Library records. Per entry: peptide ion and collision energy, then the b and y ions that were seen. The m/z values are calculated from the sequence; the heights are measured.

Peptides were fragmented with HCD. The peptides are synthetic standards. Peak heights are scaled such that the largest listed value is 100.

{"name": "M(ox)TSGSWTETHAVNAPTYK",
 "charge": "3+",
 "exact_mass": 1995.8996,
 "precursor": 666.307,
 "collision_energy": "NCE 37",
 "mz": [147.113, 249.090, 310.176, 411.224, 500.764, 508.277, 551.288, 579.314, 666.333, 693.357, 759.373, 792.425, 802.889, 831.400, 863.462, 874.916, 1000.521, 1101.569, 1331.659],
 "intensity": [72, 66, 64, 26, 34, 100, 26, 27, 89, 39, 30, 53, 9, 9, 67, 11, 44, 28, 13],
 "label": ["y1", "b2", "y2", "y3", "y9^2+", "y4", "y10^2+", "y5", "y12^2+", "y6", "y13^2+", "y7", "y14^2+", "y15^2+", "y8", "y16^2+", "y9", "y10", "y12"]}

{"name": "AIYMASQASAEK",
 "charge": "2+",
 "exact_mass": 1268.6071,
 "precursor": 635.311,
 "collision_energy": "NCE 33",
 "mz": [147.113, 185.128, 276.155, 347.193, 348.192, 434.225, 505.262, 550.269, 633.320, 720.352, 791.389, 922.430, 923.429, 1085.493],
 "intensity": [38, 43, 6, 13, 35, 32, 30, 5, 11, 53, 100, 49, 11, 43],
 "label": ["y1", "b2", "y2", "y3", "b3", "y4", "y5", "b5", "y6", "y7", "y8", "y9", "b9", "y10"]}

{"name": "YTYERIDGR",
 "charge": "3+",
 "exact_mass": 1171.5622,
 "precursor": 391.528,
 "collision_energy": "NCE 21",
 "mz": [175.119, 232.140, 265.118, 308.680, 347.167, 357.166, 373.201, 454.733, 460.251, 471.222, 505.257, 713.325],
 "intensity": [1, 8, 9, 3, 3, 1, 8, 100, 1, 1, 85, 1],
 "label": ["y1", "y2", "b2", "y5^2+", "y3", "b5^2+", "y6^2+", "y7^2+", "y4", "b7^2+", "y8^2+", "b5"]}

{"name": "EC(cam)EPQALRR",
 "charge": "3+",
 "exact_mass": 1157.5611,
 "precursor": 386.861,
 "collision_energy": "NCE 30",
 "mz": [175.119, 222.656, 258.174, 290.081, 322.204, 370.730, 435.251, 515.267, 515.341, 643.400],
 "intensity": [13, 1, 5, 3, 6, 100, 30, 10, 2, 1],
 "label": ["y1", "y3^2+", "y4^2+", "b2", "y5^2+", "y6^2+", "y7^2+", "y8^2+", "y4", "y5"]}

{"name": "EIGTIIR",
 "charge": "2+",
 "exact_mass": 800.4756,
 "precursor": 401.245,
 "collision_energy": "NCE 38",
 "mz": [175.119, 243.134, 288.203, 401.287, 502.335, 559.356, 672.440],
 "intensity": [100, 2, 35, 48, 9, 70, 3],
 "label": ["y1", "b2", "y2", "y3", "y4", "y5", "y6"]}

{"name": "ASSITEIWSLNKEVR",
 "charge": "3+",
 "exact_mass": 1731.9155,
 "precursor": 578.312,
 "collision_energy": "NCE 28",
 "mz": [159.076, 175.119, 246.108, 266.166, 274.187, 323.188, 359.193, 379.730, 403.230, 423.246, 460.240, 516.285, 531.325, 572.827, 589.283, 637.349, 645.368, 665.854, 687.872, 702.367, 730.375, 744.414, 758.452, 779.909, 787.930, 831.446, 845.484, 1031.563, 1144.647, 1273.690, 1374.738],
 "intensity": [17, 3, 4, 1, 11, 1, 1, 1, 3, 3, 1, 14, 2, 17, 1, 19, 5, 1, 100, 1, 1, 26, 3, 1, 68, 18, 11, 11, 3, 1, 1],
 "label": ["b2", "y1", "b3", "y4^2+", "y2", "y5^2+", "b4", "y6^2+", "y3", "y7^2+", "b5", "y8^2+", "y4", "y9^2+", "b6", "y10^2+", "y5", "b12^2+", "y11^2+", "b7", "b13^2+", "y12^2+", "y6", "b14^2+", "y13^2+", "y14^2+", "y7", "y8", "y9", "y10", "y11"]}

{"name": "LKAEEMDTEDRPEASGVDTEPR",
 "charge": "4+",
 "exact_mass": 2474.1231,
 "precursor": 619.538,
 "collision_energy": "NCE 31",
 "mz": [175.119, 242.186, 251.635, 272.172, 309.148, 313.223, 401.214, 442.266, 459.715, 502.262, 571.309, 579.275, 587.265, 617.289, 657.326, 702.349, 708.327, 714.839, 716.357, 772.849, 773.379, 779.361, 808.367, 829.884, 851.883, 860.411, 880.394, 887.398, 929.928, 987.441],
 "intensity": [8, 11, 3, 60, 4, 4, 13, 2, 3, 44, 9, 2, 2, 100, 2, 10, 2, 7, 9, 8, 12, 8, 10, 10, 5, 2, 47, 6, 5, 4],
 "label": ["y1", "b2", "y4^2+", "y2", "y5^2+", "b3", "y3", "b4", "b8^2+", "y4", "b5", "y11^2+", "b16^3+", "y5", "y12^2+", "b6", "b12^2+", "y13^2+", "y6", "b13^2+", "y7", "y14^2+", "b14^2+", "y15^2+", "b15^2+", "y8", "b16^2+", "y16^2+", "b17^2+", "b18^2+"]}

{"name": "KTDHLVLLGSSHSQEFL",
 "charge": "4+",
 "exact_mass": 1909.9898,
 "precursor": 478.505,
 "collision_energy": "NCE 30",
 "mz": [132.102, 173.092, 199.111, 241.622, 279.170, 298.164, 345.177, 347.698, 404.240, 430.238, 459.249, 460.782, 482.236, 489.293, 501.935, 544.950, 595.320, 688.370, 694.388, 752.399, 807.472, 816.921, 920.556],
 "intensity": [100, 2, 2, 1, 19, 11, 3, 36, 60, 2, 4, 35, 16, 7, 10, 14, 21, 8, 24, 16, 23, 59, 4],
 "label": ["y1", "b3^2+", "b5^3+", "b4^2+", "y2", "b5^2+", "b3", "b6^2+", "b7^2+", "b12^3+", "b13^3+", "b8^2+", "b4", "b9^2+", "b14^3+", "b15^3+", "b5", "b13^2+", "b6", "b14^2+", "b7", "b15^2+", "b8"]}

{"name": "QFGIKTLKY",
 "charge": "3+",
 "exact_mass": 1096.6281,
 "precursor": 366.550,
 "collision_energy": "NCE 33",
 "mz": [182.081, 262.658, 276.134, 310.176, 326.705, 333.156, 383.247, 394.737, 411.758, 423.260, 458.784, 524.308, 652.403, 765.487, 822.508],
 "intensity": [73, 2, 5, 100, 16, 8, 4, 3, 17, 20, 7, 30, 30, 1, 2],
 "label": ["y1", "y4^2+", "b2", "y2", "y5^2+", "b3", "y6^2+", "b7^2+", "y7^2+", "y3", "b8^2+", "y4", "y5", "y6", "y7"]}

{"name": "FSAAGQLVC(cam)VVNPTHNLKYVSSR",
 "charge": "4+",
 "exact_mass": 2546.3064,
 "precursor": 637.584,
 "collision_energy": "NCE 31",
 "mz": [175.119, 235.108, 247.141, 306.145, 349.183, 370.208, 377.182, 434.570, 448.251, 472.585, 505.607, 552.301, 562.262, 591.974, 602.825, 611.315, 624.996, 651.352, 662.691, 675.346, 705.377, 708.373, 724.385, 739.410, 748.064, 757.907, 771.743, 774.414, 800.753, 807.442, 852.494, 887.457, 934.445, 936.991, 966.537, 993.533, 1086.073, 1103.596, 1301.696, 1415.739],
 "intensity": [14, 35, 11, 12, 13, 12, 6, 5, 7, 5, 3, 15, 15, 11, 11, 15, 8, 79, 8, 19, 7, 61, 15, 9, 9, 50, 10, 6, 6, 27, 4, 100, 6, 46, 8, 25, 6, 5, 9, 3],
 "label": ["y1", "b2", "y6^3+", "b3", "y3", "y6^2+", "b4", "y11^3+", "y4", "y12^3+", "y13^3+", "y9^2+", "b6", "y15^3+", "y10^2+", "y5", "y16^3+", "y11^2+", "y17^3+", "b7", "y18^3+", "y12^2+", "y19^3+", "y6", "y20^3+", "y13^2+", "y21^3+", "b8", "y22^3+", "y14^2+", "y7", "y15^2+", "b9", "y16^2+", "y8", "y17^2+", "y19^2+", "y9", "y11", "y12"]}

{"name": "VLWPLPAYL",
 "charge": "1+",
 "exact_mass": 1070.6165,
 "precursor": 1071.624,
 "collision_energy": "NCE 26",
 "mz": [213.160, 295.165, 399.239, 463.255, 496.292, 609.376, 673.392, 777.466, 859.471, 940.529],
 "intensity": [4, 14, 15, 100, 28, 19, 80, 12, 36, 41],
 "label": ["b2", "y2", "b3", "y4", "b4", "b5", "y6", "b7", "y7", "b8"]}

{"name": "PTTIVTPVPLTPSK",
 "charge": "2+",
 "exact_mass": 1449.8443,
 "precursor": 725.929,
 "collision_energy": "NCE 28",
 "mz": [147.113, 199.108, 234.145, 300.155, 331.198, 413.239, 419.755, 432.245, 470.279, 512.308, 545.329, 613.356, 642.382, 710.408, 741.451, 809.477, 838.503, 939.551, 1019.614, 1038.619, 1120.661, 1151.703, 1252.751, 1353.799],
 "intensity": [5, 27, 3, 36, 45, 57, 3, 12, 3, 38, 1, 23, 53, 2, 3, 8, 93, 100, 2, 69, 6, 18, 22, 6],
 "label": ["y1", "b2", "y2", "b3", "y3", "b4", "y8^2+", "y4", "y9^2+", "b5", "y5", "b6", "y6", "b7", "y7", "b8", "y8", "y9", "b10", "y10", "b11", "y11", "y12", "y13"]}

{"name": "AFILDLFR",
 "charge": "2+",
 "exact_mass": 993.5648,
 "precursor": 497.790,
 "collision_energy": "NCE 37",
 "mz": [175.119, 219.113, 322.187, 332.195, 332.197, 435.271, 462.271, 550.298, 663.382, 776.466, 923.535],
 "intensity": [27, 59, 8, 5, 5, 73, 1, 57, 100, 71, 3],
 "label": ["y1", "b2", "y2", "y5^2+", "b3", "y3", "y7^2+", "y4", "y5", "y6", "y7"]}